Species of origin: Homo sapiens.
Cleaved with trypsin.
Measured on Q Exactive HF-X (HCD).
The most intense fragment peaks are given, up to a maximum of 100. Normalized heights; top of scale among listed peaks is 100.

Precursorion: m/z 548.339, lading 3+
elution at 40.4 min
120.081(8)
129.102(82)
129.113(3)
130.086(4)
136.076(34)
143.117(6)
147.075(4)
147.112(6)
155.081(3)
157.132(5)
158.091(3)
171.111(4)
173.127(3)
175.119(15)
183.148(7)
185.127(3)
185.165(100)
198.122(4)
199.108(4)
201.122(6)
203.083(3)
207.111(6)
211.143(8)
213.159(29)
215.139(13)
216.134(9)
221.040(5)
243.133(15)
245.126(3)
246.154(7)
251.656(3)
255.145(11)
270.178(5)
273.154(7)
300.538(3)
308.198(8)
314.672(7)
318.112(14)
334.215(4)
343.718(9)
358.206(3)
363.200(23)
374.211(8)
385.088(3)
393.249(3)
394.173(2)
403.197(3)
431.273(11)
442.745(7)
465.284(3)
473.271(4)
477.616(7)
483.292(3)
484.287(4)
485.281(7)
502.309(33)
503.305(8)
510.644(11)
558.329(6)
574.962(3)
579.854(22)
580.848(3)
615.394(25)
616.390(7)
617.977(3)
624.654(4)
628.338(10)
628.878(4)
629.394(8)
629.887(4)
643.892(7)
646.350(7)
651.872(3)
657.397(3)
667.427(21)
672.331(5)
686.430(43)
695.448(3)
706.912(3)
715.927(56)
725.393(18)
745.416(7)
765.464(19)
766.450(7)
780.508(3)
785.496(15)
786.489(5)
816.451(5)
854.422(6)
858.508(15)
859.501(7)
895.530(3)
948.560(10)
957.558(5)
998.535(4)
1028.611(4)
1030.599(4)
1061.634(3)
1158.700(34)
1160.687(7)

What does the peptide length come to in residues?
15 residues.

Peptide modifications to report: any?
The answer is no.

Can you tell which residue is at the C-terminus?
Lysine (K).

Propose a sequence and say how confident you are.
IVGSKPLYVALAQRK
Reliability: 99%
Competing matches: none close

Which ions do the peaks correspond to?
y1-H2O at 129.102; Imm-R at 129.113; y1-NH3 at 130.086; Imm-Y at 136.076; int VA-CO at 143.117; y1 at 147.112; int AL-CO at 157.132; int VA at 171.111; int PL-CO at 183.148; int AL at 185.127; a2 at 185.165; int SK-H2O at 198.122; int PL at 211.143; b2 at 213.159; int SK at 216.134; y4^2 at 251.656; int GSK-H2O at 255.145; b3 at 270.178; int GSK at 273.154; y5^2 at 308.198; y6^2 at 343.718; y7^2 at 393.249; y3 at 431.273; int PLYV at 473.271; y13^3 at 477.616; y4-NH3 at 485.281; y4 at 502.309; y14^3 at 510.644; y10^2 at 579.854; y5 at 615.394; y11^2 at 643.892; int PLYVAL at 657.397; y6 at 686.430; b7 at 695.448; y13-H2O^2 at 706.912; y13^2 at 715.927; y14^2 at 765.464; y7 at 785.496; b8 at 858.508; y8 at 948.560; b9 at 957.558; b10 at 1028.611; y9 at 1061.634; y10 at 1158.700